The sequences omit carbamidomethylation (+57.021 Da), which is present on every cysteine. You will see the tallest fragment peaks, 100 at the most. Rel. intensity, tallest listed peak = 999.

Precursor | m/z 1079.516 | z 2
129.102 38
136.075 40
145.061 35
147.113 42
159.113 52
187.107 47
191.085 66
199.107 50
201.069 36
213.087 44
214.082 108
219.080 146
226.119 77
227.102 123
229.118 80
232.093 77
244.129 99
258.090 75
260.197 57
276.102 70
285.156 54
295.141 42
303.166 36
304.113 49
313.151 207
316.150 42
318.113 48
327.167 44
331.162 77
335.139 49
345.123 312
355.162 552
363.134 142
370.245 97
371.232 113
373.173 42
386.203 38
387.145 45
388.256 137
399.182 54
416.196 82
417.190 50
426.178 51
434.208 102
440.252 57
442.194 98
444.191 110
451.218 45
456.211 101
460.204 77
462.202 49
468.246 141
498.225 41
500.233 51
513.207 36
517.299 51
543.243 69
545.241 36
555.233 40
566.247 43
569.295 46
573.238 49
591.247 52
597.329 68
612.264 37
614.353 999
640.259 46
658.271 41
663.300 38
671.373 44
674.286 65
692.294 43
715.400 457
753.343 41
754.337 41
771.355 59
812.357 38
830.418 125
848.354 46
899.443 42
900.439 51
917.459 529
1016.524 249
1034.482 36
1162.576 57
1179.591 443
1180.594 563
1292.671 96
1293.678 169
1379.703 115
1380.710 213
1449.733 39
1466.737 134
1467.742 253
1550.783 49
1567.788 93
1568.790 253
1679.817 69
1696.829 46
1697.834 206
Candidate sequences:
  MSGSVETSSIYVSDTPEQIK, 0.99
Modified residues: none
Monoisotopic mass: 2157.0147 Da
Bonds covered: 18 of 19
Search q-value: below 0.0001
Protein: Tryptophan--tRNA ligase, cytoplasmic (TGME49_288360, A0A125YPR4)
Protein positions: 566-585
Protein's organism: Toxoplasma gondii
Precursor neutral mass: 2157.017 Da
Stretches of unproven order: M1-S2
Peak identities:
y1: 147.113
y2: 260.197
y3: 388.256
y4: 517.299
y5: 614.353
y6: 715.400
y7: 830.418
y8: 917.459
y9: 1016.524
y10: 1179.591
y11: 1292.671
y12: 1379.703
y13: 1466.737
y14: 1567.788
y15: 1696.829
b2: 219.080
b3: 276.102
b4: 363.134
b5: 462.202
b6: 591.247
b7: 692.294
y1-H2O: 129.102
y3-H2O: 370.245
y3-NH3: 371.232
y5-NH3: 597.329
y8-H2O: 899.443
y8-NH3: 900.439
y15-NH3: 1679.817
b2-H2O: 201.069
b3-H2O: 258.090
b4-H2O: 345.123
b5-H2O: 444.191
b6-H2O: 573.238
b7-H2O: 674.286
b9-H2O: 848.354
a2: 191.085
a4: 335.139
a5: 434.208
SG internal: 145.061
SV-CO internal: 159.113
SV internal: 187.107
TP internal: 199.107
SGS-H2O internal: 214.082
GSV-H2O internal: 226.119
PE internal: 227.102
VE internal: 229.118
SGS internal: 232.093
GSV internal: 244.129
SDT internal: 304.113
SVE internal: 316.150
SGSV internal: 331.162
PEQ internal: 355.162
GSVE internal: 373.173
SSIY internal: 451.218
TPEQ internal: 456.211
PEQI internal: 468.246
Y immonium: 136.075
y10 isotope: 1180.594

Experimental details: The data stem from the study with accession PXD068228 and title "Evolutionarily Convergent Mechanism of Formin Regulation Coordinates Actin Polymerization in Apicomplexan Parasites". The sample analysed here came from Toxoplasma gondii ME49. Sample conditions: strain: ME49; extract: in-gel tryptic digest. The enzyme used for digestion was trypsin. The spectra were recorded on Orbitrap Eclipse.